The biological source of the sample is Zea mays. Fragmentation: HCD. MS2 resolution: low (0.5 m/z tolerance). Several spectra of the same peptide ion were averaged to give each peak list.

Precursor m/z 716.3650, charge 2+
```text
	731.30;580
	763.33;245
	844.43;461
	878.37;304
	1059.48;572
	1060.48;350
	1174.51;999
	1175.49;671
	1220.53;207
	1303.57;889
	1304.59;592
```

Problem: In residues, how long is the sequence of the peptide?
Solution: Peptide length = 11 residues.

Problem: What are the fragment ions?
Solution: 731.30 -> y5 | 844.43 -> y6 | 1059.48 -> y8 | 1060.48 -> y8+i | 1174.51 -> y9 | 1175.49 -> y9+i | 1303.57 -> y10 | 1304.59 -> y10+i

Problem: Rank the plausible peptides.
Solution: KEDTNLEQLWR, probability 0.99

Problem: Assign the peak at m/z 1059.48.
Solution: At m/z 1059.48: y8, corresponding to the last 8 residues (TNLEQLWR), charge 1+.

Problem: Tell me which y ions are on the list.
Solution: y5, y6, y8, y9 and y10.

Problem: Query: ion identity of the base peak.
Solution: The ion y9 gives the peak at m/z 1174.51; it corresponds to the last 9 residues (DTNLEQLWR), charge 1+.